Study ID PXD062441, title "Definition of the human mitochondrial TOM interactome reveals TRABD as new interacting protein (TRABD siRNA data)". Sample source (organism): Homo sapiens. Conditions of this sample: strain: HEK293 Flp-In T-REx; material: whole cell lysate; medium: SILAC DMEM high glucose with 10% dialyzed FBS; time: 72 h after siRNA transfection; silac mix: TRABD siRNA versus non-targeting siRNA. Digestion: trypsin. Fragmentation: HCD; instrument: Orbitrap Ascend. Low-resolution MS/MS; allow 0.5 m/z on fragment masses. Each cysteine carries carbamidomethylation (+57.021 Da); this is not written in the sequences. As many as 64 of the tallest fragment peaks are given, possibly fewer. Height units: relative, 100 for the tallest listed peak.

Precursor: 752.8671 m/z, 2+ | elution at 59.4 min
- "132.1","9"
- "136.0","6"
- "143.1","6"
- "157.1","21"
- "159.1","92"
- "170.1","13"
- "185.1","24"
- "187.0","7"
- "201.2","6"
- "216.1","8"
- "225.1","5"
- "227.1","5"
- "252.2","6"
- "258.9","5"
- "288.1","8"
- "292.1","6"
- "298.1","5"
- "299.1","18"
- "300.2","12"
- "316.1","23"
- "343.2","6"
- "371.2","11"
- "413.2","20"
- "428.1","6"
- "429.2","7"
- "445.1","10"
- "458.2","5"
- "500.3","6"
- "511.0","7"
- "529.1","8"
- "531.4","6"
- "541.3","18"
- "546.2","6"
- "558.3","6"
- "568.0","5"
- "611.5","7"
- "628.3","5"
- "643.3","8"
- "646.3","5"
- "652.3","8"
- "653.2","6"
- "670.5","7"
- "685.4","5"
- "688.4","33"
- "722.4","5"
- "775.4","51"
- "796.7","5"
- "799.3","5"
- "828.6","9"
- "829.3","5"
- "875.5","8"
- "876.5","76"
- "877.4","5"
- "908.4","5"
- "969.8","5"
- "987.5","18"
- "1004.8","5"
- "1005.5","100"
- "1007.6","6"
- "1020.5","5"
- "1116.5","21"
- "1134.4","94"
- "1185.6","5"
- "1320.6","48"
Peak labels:
a2 157.1
immonium W 159.1
y1 or b2 185.1
y2 300.2
a3 343.2
b3 371.2
y3 413.2
b4 500.3
y4 541.3
y9^2+ 568.0
y5 688.4
y6 775.4
b7-18 799.3
y7 876.5
y7 iso1 877.4
y8-18 987.5
y8 1005.5
y9-18 1116.5
y9 1134.4
y10 1320.6
Sequence: ALWEETSFQLDR(+10.01)
Reliability: firm, 99%
Molecular formula: C61[13C]6H99N13[15N]4O22
Calculated mass: 1503.7233 Da
Precursor mass error: -2.4 ppm
Explained intensity: 68%
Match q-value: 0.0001
Species: Homo sapiens
Measured neutral mass: 1503.720 Da
Residues the ladder does not order: A1-L2, D11-R12